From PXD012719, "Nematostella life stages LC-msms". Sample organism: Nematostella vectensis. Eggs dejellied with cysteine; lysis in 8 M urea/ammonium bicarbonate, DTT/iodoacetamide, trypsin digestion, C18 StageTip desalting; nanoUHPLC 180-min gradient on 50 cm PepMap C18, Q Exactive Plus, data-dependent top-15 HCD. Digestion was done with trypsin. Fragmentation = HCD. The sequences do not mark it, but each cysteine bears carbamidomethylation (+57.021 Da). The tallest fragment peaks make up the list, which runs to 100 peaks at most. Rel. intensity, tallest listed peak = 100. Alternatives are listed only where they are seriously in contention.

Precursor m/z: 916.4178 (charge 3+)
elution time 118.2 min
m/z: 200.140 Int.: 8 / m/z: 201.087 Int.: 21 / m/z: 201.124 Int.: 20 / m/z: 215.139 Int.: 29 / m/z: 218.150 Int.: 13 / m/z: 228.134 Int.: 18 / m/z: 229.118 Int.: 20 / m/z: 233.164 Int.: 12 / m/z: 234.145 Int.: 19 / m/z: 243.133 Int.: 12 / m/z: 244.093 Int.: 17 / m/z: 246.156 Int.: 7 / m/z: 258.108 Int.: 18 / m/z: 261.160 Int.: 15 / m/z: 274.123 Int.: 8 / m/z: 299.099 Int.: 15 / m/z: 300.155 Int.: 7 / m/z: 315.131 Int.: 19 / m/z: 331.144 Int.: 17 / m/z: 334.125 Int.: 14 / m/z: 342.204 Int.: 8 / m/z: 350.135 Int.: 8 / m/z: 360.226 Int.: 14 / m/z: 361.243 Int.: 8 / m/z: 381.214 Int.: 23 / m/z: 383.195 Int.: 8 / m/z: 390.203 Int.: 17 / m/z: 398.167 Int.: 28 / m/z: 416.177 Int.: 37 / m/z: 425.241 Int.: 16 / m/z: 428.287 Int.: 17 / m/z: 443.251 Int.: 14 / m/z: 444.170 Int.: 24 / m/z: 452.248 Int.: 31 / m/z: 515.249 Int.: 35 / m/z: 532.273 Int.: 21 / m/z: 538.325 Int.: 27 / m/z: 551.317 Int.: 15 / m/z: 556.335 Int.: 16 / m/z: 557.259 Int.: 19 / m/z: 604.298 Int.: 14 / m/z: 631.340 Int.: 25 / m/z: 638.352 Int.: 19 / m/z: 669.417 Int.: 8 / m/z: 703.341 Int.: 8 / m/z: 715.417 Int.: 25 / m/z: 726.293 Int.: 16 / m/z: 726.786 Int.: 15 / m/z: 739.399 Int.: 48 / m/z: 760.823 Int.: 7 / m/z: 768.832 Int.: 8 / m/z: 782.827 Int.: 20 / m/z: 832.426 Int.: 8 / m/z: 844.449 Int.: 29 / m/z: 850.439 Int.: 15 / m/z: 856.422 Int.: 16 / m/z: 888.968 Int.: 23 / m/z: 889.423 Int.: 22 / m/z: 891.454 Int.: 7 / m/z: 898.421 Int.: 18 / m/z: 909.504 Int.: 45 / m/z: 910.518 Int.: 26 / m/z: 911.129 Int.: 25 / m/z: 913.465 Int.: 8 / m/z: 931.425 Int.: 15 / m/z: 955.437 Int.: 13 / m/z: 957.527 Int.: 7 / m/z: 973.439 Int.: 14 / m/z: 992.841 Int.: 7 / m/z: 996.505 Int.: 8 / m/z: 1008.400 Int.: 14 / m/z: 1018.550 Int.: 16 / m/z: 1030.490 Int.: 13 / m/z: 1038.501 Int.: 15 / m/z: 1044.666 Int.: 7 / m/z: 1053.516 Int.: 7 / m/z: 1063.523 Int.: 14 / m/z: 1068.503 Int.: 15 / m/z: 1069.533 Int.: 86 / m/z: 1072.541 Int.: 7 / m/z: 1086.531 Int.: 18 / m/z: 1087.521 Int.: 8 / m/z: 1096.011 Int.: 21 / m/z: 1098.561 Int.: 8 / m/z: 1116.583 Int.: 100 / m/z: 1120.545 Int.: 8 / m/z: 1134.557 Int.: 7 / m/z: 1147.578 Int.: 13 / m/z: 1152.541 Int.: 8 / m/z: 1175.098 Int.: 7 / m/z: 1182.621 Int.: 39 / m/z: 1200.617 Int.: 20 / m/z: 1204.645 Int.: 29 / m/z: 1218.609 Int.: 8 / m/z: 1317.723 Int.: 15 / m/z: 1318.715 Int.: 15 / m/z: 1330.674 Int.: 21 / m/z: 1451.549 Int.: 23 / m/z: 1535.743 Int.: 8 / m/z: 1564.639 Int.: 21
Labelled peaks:
mz,ion
234.145,y(2)
381.214,y(3)
452.248,y(4)
551.317,y(5)
638.352,y(6)
739.399,y(7)
909.504,y(9)
1069.533,y(10)
1182.621,y(11)
1030.490,y(18)²⁺
1096.011,y(19)²⁺
1152.541,y(20)²⁺
315.131,b(3)
444.170,b(4)
557.259,b(5)
726.786,b(12)²⁺
1120.545,y(20)-CH4SO²⁺
416.177,a(4)
331.144,internal ICG
342.204,internal N[Deamidated]II
Assignment: ADQELMM[Oxidation]YSHDN[Deamidated]IICGITSVAFSK, low, 40%; or ADQELMM[Oxidation]YSHDNIICGITSVAFSK at M+1, very low, 30%; or ADQELM[Oxidation]MYSHDN[Deamidated]IICGITSVAFSK, very low, 5%
Precursor neutral mass: 2746.232 Da